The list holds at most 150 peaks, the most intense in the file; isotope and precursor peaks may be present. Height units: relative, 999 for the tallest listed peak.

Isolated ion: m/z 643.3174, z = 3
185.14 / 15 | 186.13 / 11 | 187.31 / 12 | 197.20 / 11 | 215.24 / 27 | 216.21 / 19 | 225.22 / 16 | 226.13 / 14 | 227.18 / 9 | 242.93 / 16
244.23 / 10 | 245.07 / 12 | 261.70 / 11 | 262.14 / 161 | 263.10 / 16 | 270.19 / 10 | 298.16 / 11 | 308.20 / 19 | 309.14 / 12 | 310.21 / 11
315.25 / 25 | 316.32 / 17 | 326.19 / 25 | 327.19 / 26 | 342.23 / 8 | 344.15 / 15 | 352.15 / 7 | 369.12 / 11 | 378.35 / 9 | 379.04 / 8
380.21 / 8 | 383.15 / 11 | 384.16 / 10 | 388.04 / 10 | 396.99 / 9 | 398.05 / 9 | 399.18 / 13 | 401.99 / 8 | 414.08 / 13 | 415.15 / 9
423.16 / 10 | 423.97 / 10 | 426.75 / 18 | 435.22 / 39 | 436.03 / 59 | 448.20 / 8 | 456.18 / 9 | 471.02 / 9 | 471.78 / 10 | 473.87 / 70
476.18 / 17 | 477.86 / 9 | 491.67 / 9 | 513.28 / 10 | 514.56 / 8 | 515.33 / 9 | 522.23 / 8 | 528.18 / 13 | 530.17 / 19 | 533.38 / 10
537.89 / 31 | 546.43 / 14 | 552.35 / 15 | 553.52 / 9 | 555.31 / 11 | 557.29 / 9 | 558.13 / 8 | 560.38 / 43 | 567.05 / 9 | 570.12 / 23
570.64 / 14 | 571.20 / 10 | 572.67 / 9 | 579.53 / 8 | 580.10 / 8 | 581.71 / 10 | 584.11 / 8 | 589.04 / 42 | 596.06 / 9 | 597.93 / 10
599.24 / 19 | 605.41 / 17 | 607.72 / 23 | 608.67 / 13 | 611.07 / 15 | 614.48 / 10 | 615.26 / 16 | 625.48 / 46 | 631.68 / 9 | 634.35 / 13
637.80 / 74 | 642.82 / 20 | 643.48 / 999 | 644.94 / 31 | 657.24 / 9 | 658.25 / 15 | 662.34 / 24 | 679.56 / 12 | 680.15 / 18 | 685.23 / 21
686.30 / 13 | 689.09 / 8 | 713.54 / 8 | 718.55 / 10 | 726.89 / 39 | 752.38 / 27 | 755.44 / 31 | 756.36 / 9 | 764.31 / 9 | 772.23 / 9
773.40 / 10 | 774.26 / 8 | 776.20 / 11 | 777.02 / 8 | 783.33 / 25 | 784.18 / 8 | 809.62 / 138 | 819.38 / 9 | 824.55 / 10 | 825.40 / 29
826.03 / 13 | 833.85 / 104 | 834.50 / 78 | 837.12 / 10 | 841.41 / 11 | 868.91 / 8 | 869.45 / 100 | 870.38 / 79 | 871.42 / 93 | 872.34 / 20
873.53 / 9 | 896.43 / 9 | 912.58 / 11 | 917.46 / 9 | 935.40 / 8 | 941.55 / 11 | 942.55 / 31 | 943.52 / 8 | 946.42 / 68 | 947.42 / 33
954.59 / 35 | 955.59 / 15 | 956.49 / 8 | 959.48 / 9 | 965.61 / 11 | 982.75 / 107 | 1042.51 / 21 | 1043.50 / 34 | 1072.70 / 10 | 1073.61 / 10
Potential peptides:
1) RLQGDANNLHGFEVDSR (0.99)
Modifications: none; Formula: C80H126N28O28; Theoretical neutral mass: 1926.9296 Da; Error: +0.4 ppm; Explained intensity: 29%; Bonds covered: 10 of 16; Source protein: DNA-directed RNA polymerases I, II, and III subunit RPABC3 (Polr2h, Q923G2); Protein positions: 124-140; Species: Mus musculus; Observed mass: 1926.930 Da
Annotated peaks: 262.14 y2, 270.19 b2, 435.22 b8 2+, 473.87 y8 2+, 476.18 y4, 530.17 y9 2+, 552.35 b5-H2O, 560.38 b10 2+, 589.04 b11 2+, 605.41 y5, 637.80 precursor-H2O 3+, 662.34 b12 2+, 680.15 y12 2+, 726.89 b13 2+, 752.38 y6, 755.44 b7, 756.36 b7 isotope, 809.62 y7, 833.85 b15 2+, 869.45 b8, 946.42 y8, 947.42 y8 isotope, 982.75 b9

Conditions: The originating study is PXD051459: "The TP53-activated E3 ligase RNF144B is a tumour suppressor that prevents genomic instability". This sample is of Mus musculus origin. Conditions of this sample: material: oncogene-expressing (E1A, HRas G12V) mouse embryonic fibroblasts; genotype: control shRNA (Renilla); medium: DMEM with 10% FBS. The digestion used trypsin. Recorded with HCD fragmentation (instrument: Orbitrap Eclipse). Expect fragment mass errors of up to 0.5 m/z.